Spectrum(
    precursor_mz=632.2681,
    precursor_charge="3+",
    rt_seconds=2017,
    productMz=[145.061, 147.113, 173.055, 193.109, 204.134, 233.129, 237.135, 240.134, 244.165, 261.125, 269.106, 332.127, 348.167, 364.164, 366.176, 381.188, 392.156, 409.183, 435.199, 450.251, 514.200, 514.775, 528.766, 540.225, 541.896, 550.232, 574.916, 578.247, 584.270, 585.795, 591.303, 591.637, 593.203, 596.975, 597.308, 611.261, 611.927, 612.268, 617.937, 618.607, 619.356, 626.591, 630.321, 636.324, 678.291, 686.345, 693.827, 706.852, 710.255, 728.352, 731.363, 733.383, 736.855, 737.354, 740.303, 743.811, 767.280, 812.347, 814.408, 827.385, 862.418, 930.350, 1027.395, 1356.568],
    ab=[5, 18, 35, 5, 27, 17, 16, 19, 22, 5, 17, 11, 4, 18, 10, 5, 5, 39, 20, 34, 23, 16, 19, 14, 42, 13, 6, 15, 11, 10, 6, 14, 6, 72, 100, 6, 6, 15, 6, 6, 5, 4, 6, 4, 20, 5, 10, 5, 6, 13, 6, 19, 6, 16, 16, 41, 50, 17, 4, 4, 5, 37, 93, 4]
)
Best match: [+43.0058]-EVHMAEKPYGC[+57.0215]DAC[+57.0215]GK
Confidence: 99%
Mods: carbamylation on the N-terminus, carbamidomethylation on C11 and carbamidomethylation on C14; Molecular formula: C77H119N23O27S3; Backbone bonds with an ion: 15 of 15; Protein: Zinc finger protein 865 (ZNF865, P0CJ78); Measured neutral mass: 1893.782 Da
Annotated peaks:
1027.395,y(9)
767.280,y(7)
541.896,y(14)+++
743.811,y(13)++
409.183,b(3)
930.350,y(8)
173.055,b(1)
204.134,y(2)
514.200,y(9)++
435.199,y(4)
678.291,y(12)++
147.113,y(1)
364.164,y(3)
233.129,internal-PY-CO
269.106,internal-HM
812.347,y(14)++
740.303,b(6)
237.135,internal-VH
578.247,y(10)++
540.225,b(4)
550.232,y(5)
332.127,internal-MAE
584.270,b(10)-H2O++
593.203,internal-PYGC[+57.0215]D
611.261,b(5)
710.255,y(6)
574.916,y(15)+++
381.188,a(3)
145.061,a(1)
261.125,internal-PY
626.591,parent-NH3+++

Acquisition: Sample from Homo sapiens. The sample: strain: U2OS; treatment: hydroxyurea; time: 24 h; extract: His10-SUMO-2 conjugate purification (denaturing). Protein digestion was performed with trypsin. Which fragmentation method? HCD.